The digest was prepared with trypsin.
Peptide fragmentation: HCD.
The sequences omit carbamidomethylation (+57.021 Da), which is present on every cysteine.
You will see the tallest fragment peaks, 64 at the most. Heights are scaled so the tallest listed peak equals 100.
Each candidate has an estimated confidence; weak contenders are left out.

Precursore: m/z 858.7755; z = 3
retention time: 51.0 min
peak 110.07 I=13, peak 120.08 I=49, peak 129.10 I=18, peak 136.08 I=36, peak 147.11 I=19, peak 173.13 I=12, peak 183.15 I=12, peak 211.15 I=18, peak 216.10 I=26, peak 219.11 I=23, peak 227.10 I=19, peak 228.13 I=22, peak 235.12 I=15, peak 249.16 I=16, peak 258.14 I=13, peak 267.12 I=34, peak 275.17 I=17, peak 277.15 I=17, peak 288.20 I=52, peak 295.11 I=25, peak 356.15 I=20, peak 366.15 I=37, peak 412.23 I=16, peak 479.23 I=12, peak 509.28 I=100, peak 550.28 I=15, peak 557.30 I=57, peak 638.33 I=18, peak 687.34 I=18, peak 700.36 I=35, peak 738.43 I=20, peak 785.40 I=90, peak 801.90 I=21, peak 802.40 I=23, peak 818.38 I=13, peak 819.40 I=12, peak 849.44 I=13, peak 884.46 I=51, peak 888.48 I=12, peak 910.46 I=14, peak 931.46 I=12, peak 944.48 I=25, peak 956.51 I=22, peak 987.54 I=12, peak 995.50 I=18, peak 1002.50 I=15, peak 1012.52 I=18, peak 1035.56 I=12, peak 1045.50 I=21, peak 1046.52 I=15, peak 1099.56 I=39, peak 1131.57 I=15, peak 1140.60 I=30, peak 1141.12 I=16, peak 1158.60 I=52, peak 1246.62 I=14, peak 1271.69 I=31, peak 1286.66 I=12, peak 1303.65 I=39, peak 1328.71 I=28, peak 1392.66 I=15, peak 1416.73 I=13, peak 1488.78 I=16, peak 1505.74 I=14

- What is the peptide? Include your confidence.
  #1 YMALIQHSTIIGFSQVFEPHQK 99%

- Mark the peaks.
  110.07 = H immonium | 120.08 = F immonium | 129.10 = y1-H2O | 136.08 = Y immonium | 147.11 = y1 | 216.10 = int SQ | 227.10 = int EP | 228.13 = int QV | 235.12 = int PH | 258.14 = y2-NH3 | 267.12 = a2 | 275.17 = y2 | 295.11 = b2 | 366.15 = b3 | 412.23 = y3 | 479.23 = b4 | 509.28 = y4 | 550.28 = y9^2 | 638.33 = y5 | 700.36 = y12-NH3^2 | 785.40 = y6 | 884.46 = y7 | 995.50 = y8-NH3 | 1012.52 = y8 | 1045.50 = b9 | 1099.56 = y9 | 1158.60 = b10 | 1246.62 = y10 | 1271.69 = b11 | 1303.65 = y11 | 1328.71 = b12 | 1416.73 = y12

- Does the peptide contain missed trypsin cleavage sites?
  Count: 0.